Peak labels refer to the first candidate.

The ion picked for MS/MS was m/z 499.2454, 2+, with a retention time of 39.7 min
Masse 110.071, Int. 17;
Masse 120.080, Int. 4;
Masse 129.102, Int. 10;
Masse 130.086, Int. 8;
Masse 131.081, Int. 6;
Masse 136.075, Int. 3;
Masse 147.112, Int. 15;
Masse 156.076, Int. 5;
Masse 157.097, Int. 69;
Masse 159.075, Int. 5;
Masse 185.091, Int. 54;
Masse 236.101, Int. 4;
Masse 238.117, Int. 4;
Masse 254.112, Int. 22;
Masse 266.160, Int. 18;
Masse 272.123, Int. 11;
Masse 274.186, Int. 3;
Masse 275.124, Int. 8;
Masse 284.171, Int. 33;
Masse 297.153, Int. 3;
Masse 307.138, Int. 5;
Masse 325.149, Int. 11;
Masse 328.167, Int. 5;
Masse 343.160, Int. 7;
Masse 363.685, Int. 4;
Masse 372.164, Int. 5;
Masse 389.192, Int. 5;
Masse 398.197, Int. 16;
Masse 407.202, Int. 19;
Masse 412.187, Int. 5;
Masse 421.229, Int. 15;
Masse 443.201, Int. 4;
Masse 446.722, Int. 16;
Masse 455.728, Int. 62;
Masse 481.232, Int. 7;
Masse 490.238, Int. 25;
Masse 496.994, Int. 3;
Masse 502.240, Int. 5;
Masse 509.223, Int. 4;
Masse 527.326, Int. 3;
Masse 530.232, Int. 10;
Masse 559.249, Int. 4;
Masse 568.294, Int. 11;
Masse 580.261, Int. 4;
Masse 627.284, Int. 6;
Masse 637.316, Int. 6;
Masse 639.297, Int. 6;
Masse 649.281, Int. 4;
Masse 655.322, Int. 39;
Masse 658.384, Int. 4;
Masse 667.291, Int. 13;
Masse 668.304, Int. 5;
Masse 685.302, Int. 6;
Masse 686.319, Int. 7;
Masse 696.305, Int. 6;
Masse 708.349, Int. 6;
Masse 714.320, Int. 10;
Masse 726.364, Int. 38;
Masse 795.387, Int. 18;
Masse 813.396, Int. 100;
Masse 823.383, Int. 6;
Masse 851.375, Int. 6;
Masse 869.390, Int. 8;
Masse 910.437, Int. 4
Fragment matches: y1+ +K at 147.112, y2+ +H at 284.171, y3+ +H at 421.229, y4+ +F at 568.294, y5+ +S at 655.322, y5++ at 328.167, y6+ +A at 726.364, y6++ at 363.685, y7+ +S at 813.396, y7++ at 407.202, y8++ +P at 455.728, b2+ +SP at 185.091, b3+ +S at 272.123, b4+ +A at 343.160, b7+ +SFH at 714.320, b8+ +H at 851.375, y1-H2O+ at 129.102, y1-NH3+ at 130.086, y2-H2O+ at 266.160, y5-H2O+ at 637.316, y6-H2O+ at 708.349, y7-H2O+ at 795.387, y7-H2O++ at 398.197, y8-H2O++ at 446.722, b3-H2O+ at 254.112, b4-H2O+ at 325.149, b6-H2O+ at 559.249, b7-H2O+ at 696.305, a2+ at 157.097, a7+ at 686.319, a8+ at 823.383, parent-H2O++ at 490.238, int SA-CO at 131.081, int SA at 159.075, int HH at 275.124, int SFH at 372.164, int ASFH at 443.201, int SFHH at 509.223, int PSASFH at 627.284, immonium H at 110.071, immonium F at 120.080
Best hit: SPSASFHHK
How sure: near certain
Other candidates: none in contention
Modified residues: none
Molecular formula: C44H64N14O13
Calculated monoisotopic mass: 996.4777 Da
Matched intensity: 86%
From protein: Protein chibby homolog 2 (CBY2, Q8NA61)
Location: 148-156
Neutral mass: 996.476 Da

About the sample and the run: The specimen is from Homo sapiens. Peptides were fragmented with HCD.